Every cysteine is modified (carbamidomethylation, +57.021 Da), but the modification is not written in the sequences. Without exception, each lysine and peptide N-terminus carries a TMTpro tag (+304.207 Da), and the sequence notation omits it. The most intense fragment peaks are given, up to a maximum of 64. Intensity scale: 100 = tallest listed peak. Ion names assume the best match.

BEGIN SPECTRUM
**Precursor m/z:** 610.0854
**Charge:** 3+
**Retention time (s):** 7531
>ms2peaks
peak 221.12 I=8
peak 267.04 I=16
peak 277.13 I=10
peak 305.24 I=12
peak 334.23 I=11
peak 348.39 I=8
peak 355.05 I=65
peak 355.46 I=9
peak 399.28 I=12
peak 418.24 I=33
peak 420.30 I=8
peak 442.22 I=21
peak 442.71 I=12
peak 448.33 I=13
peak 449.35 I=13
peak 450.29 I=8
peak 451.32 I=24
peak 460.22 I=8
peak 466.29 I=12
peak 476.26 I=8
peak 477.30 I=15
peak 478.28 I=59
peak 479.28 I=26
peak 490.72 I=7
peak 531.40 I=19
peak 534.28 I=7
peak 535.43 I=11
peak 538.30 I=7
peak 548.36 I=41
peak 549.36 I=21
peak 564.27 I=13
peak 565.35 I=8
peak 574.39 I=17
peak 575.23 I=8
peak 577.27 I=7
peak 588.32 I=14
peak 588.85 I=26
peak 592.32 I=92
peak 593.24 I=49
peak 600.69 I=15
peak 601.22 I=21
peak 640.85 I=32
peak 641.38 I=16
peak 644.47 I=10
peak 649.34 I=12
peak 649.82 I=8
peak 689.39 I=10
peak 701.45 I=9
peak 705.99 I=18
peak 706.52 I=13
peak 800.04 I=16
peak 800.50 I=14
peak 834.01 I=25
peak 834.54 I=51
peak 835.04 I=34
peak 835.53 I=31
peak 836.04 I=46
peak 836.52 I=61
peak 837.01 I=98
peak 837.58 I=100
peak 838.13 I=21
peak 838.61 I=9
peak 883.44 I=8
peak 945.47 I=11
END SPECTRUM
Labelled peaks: 418.24 (b1+); 451.32 (y1+); 531.40 (b2+); 644.47 (b3+); 649.34 (y6++); 689.39 (b7++); 705.99 (y7++); 883.44 (y2+); 945.47 (b6+)
Top candidate: LILSTLKK
P(correct): 80%
Could also be: LIISTLKK - 10%
Leucine and isoleucine cannot be told apart here.
Precursor neutral mass: 1827.234 Da

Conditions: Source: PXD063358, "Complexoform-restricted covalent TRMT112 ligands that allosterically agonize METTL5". The material is from Homo sapiens. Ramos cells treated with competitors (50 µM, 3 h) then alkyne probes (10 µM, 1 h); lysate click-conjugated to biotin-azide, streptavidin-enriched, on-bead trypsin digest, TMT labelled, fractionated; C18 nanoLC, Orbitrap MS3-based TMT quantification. Enzymatic digestion was performed using trypsin. Fragmentation by CID. Fragment masses are of low resolution, good to about 0.5 m/z.